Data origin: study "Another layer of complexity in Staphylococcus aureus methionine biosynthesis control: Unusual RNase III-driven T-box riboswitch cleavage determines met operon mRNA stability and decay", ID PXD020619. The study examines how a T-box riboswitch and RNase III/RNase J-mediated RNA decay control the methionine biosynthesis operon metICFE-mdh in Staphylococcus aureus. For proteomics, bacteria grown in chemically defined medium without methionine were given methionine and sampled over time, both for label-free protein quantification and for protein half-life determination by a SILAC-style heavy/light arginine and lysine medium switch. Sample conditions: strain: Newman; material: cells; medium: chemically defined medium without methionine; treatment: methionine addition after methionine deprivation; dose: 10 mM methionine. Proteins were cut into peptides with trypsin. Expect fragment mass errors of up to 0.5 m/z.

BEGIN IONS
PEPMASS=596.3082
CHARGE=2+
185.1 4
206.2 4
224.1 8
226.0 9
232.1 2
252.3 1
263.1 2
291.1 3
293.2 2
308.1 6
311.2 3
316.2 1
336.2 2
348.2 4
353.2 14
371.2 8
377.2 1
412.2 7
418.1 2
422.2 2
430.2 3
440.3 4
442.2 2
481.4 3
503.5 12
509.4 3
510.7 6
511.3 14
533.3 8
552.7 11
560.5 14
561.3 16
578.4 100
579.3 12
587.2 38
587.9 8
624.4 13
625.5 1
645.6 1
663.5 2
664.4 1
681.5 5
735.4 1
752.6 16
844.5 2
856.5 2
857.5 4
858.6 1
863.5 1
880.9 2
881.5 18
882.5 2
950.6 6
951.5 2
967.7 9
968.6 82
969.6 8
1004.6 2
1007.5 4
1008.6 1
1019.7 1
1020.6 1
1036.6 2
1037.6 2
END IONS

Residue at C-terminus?
R (arginine).

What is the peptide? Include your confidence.
SK(+8.01)SEQIYYR(+10.01) (99%)

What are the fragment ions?
m/z 185.1: y1
m/z 206.2: b2-H2O
m/z 224.1: b2
m/z 293.2: b3-H2O
m/z 311.2: b3
m/z 348.2: y2
m/z 412.2: a4
m/z 422.2: b4-H2O
m/z 440.3: b4
m/z 511.3: y3
m/z 552.7: y8^2
m/z 587.2: precursor-H2O^2
m/z 624.4: y4
m/z 625.5: y4 M+1
m/z 681.5: b6
m/z 752.6: y5
m/z 844.5: b7
m/z 881.5: y6
m/z 882.5: y6 M+1
m/z 950.6: y7-H2O
m/z 968.6: y7
m/z 969.6: y7 M+1
m/z 1007.5: b8
m/z 1008.6: b8 M+1